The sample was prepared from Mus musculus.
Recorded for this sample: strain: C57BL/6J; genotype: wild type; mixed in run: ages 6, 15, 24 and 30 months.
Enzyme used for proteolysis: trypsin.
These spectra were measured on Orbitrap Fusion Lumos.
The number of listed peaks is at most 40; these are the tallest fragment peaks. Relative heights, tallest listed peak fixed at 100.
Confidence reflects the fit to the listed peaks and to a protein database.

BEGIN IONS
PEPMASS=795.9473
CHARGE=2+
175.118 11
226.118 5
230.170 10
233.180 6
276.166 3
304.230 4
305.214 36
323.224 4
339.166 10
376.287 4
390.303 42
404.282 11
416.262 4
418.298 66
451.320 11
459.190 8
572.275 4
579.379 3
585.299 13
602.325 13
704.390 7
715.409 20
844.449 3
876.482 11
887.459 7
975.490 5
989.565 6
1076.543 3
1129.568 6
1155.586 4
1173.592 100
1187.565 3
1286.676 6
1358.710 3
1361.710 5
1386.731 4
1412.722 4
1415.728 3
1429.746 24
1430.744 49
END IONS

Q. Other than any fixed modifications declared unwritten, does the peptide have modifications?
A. Yes. Modification list: a TMTpro tag on the N-terminus.

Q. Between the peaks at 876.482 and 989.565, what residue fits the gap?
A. The distance between the peaks is 113.083, which fits the residue mass of leucine or isoleucine (L/I), 113.084.

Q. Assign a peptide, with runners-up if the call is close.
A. [+304.2071]-IPTMELPQTTR 0.99

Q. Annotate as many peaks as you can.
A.
175.118	y1
226.118	internal PQ
276.166	y2
305.214	tag ion
390.303	a1
418.298	b1
459.190	internal PTME
572.275	internal PTMEL
585.299	y5-NH3
602.325	y5
715.409	y6
844.449	y7
876.482	b5
975.490	y8
989.565	b6
1076.543	y9
1155.586	y10-H2O
1173.592	y10

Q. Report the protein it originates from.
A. RIKEN cDNA F830045P16 gene (F830045P16Rik, Q8BJ95), residues 182 to 192.

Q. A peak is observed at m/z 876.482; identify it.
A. Peak at m/z 876.482, assigned b5: the first 5 residues (IPTME), charge 1+.

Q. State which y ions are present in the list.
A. y1, y2, y5, y6, y7, y8, y9 and y10.

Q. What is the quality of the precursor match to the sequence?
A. We calculate m/z 795.9459, so the error is +1.8 ppm.